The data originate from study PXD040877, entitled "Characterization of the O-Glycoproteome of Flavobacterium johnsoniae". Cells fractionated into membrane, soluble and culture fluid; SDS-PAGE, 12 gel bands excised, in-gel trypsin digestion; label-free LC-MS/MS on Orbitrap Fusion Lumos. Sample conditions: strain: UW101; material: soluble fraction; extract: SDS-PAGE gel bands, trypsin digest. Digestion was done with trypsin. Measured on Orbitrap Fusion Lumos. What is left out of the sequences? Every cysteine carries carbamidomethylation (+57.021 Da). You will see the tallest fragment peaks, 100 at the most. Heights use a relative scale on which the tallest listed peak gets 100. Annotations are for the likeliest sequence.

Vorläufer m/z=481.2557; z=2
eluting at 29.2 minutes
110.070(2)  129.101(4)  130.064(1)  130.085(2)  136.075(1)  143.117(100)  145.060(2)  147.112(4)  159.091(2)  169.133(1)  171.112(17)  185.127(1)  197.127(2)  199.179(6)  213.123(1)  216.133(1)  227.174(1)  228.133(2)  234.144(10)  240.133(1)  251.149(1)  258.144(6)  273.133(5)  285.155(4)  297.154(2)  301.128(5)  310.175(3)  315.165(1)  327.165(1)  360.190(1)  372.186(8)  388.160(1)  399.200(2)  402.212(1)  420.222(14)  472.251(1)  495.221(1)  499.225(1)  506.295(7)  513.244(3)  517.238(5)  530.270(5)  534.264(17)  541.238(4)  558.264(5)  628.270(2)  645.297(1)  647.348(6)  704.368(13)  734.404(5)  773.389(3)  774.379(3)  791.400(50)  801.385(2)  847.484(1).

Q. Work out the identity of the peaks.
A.
y_1+	147.11
y_2+	234.14
y_3+	420.22
y_4+	534.26
y_5+	647.35
y_6+	704.37
y_7+	791.40
b_2+	171.11
b_3+	258.14
b_4+	315.17
y_1-H2O+	129.10
y_1-NH3+	130.09
y_2-H2O+	216.13
y_3-H2O+	402.21
y_4-NH3+	517.24
y_7-H2O+	773.39
y_7-NH3+	774.38
b_3-H2O+	240.13
b_4-H2O+	297.15
a_2+	143.12
precursor-H2O++	472.25
int. SG	145.06
int. IN	228.13
int. NW-CO	273.13
int. GIN	285.16
int. NW	301.13
int. SGIN	372.19
int. NWS	388.16
Imm-W	159.09

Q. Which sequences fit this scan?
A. GISGINWSK
Est. probability: 99%
Alternative assignments: none found

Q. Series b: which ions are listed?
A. b2, b3 and b4.

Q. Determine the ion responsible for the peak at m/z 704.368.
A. m/z 704.368 is y_6+: the last 6 residues (GINWSK), charge 1+.

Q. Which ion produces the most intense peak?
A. m/z 143.117 is due to a_2+, that is, the first 2 residues (GI), charge 1+, minus CO.

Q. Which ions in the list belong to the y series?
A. y1, y2, y3, y4, y5, y6 and y7.